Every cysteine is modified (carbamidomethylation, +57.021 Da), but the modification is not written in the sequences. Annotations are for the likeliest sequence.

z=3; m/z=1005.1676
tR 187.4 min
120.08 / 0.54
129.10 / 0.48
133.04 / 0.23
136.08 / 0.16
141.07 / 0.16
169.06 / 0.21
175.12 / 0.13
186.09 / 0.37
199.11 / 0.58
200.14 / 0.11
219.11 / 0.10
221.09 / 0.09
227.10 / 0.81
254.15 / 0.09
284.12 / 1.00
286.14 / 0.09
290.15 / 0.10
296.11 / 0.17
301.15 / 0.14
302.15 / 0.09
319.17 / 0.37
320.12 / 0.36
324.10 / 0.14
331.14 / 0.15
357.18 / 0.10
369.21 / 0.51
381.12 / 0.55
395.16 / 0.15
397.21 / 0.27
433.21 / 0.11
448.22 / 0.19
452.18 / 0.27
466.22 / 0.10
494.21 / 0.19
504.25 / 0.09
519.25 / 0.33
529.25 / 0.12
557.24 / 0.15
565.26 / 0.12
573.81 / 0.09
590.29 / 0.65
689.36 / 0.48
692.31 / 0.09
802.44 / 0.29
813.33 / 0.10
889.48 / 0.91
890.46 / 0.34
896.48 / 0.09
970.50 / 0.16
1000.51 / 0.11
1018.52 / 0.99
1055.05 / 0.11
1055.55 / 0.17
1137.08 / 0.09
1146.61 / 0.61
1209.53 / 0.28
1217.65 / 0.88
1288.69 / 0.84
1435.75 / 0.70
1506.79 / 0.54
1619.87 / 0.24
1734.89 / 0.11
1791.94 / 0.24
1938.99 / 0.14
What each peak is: {"y1 +R": 175.12, "y3 +SG": 319.17, "y4 +E": 448.22, "y5 +A": 519.25, "y6 +A": 590.29, "y7 +V": 689.36, "y8 +L": 802.44, "y9 +S": 889.48, "y10 +E": 1018.52, "y11 +K": 1146.61, "y11++": 573.81, "y12 +A": 1217.65, "y13 +A": 1288.69, "y14 +F": 1435.75, "y15 +A": 1506.79, "y16 +L": 1619.87, "y17 +D": 1734.89, "y18 +G": 1791.94, "y19 +F": 1938.99, "y21++ +GL": 1055.05, "b2 +AN": 186.09, "y3-NH3": 302.15, "y10-H2O": 1000.51, "b2-NH3": 169.06, "b4-NH3": 395.16, "b5-NH3": 452.18, "b6-NH3": 565.26, "int. PE-CO": 199.11, "int. AK": 200.14, "int. AF": 219.11, "int. YG": 221.09, "int. PE": 227.10, "int. PEG": 284.12, "int. GDL": 286.14, "int. AFA": 290.15, "int. CY-CO": 296.11, "int. FGD": 320.12, "int. CY": 324.10, "int. GLC": 331.14, "int. GDLA": 357.18, "int. CYG": 381.12, "int. PEGL": 397.21, "int. LFGD": 433.21, "int. PEGLC": 557.24, "immonium F": 120.08, "immonium C(cam)": 133.04, "immonium Y": 136.08, "y21++ isotope": 1055.55}
Top candidate: ANPEGLCYGLFGDLAFAAKESLVAAESGR (near certain, 99%)
Share of listed intensity explained: 84%; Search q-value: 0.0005; Protein match: GATOR2 complex protein WDR24 (WDR24, Q96S15); Location: 338-366; Taxon: Homo sapiens; Stretches of unproven order: A1-N2, P3-Y8, G9-L10, S27-G28

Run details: The sample comes from Homo sapiens. Protein digestion was performed with trypsin. Data were collected with HCD fragmentation on Orbitrap Fusion Lumos.